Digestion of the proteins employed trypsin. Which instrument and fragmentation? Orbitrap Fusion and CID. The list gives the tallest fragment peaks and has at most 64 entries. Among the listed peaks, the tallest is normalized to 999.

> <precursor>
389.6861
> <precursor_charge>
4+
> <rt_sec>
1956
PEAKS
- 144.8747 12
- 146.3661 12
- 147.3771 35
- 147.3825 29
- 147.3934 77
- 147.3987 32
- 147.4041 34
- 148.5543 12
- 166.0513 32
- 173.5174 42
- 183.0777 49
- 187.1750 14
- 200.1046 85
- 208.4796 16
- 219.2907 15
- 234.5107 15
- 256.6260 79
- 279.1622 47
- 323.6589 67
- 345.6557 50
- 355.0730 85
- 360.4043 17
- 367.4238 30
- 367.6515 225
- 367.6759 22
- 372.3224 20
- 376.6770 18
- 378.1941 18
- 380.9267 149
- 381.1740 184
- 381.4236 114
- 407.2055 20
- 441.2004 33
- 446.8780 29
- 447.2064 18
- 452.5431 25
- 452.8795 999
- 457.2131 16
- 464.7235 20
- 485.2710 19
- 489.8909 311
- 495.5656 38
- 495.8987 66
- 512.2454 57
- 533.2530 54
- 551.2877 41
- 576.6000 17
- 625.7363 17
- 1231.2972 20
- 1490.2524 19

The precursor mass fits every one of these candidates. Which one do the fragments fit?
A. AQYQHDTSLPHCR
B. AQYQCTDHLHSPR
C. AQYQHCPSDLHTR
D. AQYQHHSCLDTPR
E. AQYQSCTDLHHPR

Answer: A
Matching the b and y ions to the spectrum gives 8 for A, 4 for B, 5 for C, 5 for D and 4 for E.

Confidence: 99%
What each peak is:
512.2454	y4
256.6260	y4^2+
407.2055	y7^2+
464.7235	y8^2+
533.2530	y9^2+
452.8795	y11^3+
495.5656	y12^3+
200.1046	b2
183.0777	b2-17
495.8987	y12^3+ isotope